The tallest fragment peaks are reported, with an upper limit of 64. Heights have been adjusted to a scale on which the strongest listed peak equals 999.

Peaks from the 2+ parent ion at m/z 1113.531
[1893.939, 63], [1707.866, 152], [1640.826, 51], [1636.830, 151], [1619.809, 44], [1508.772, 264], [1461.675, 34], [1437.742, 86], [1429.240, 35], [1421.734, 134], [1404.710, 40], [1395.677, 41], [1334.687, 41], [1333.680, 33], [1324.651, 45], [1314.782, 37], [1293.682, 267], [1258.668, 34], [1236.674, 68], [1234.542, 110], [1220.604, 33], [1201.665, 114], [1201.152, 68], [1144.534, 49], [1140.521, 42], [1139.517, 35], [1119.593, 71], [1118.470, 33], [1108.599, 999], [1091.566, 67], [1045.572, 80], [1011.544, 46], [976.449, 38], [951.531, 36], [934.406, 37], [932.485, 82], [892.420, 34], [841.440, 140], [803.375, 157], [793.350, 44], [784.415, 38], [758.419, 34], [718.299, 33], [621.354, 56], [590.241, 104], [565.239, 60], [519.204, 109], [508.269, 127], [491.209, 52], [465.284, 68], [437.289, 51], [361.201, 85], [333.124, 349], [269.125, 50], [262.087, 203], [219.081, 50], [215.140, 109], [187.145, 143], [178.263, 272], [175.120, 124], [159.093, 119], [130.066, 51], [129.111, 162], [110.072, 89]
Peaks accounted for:
175.12	y1 +R
361.20	y2 +W
508.27	y3 +F
621.35	y4 +I
784.42	y5 +Y
841.44	y6 +G
1011.54	y8 +GL
1108.60	y9 +P
1293.68	y11 +GQ
1421.73	y12 +Q
1508.77	y13 +S
1636.83	y14 +Q
1707.87	y15 +A
1893.94	y16 +W
262.09	b2 +M[+15.9949]N
333.12	b3 +A
519.20	b4 +W
590.24	b5 +A
718.30	b6 +Q
1118.47	b10
1091.57	y9-NH3
1404.71	y12-NH3
1619.81	y14-NH3
269.13	b3-CH4SO
491.21	a4
159.09	imm(W)
Proposed peptide: M[+15.9949]NAWAQSQGQPGLGYIFWR (confidence 0.99)
Mods: oxidation on M1; Formula: C102H144N28O27S; Matched intensity: 59%; Cleavages seen: 15 of 18; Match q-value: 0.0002; From protein: Aspartate--tRNA(Asp/Asn) ligase (aspS, Q2KA36)

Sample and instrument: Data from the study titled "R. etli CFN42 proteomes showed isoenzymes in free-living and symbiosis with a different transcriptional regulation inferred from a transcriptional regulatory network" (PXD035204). The sample was sourced from Rhizobium etli CFN 42. Cells lysed in urea/CHAPS, reduced, alkylated with IAA, ethanol-precipitated, lysines chemically acetylated, trypsin-digested, SDC removed; nano-LC-MS/MS on Orbitrap, MaxQuant label-free identification. Protease for the digest: trypsin. Fragment spectra were generated by HCD and measured on LTQ.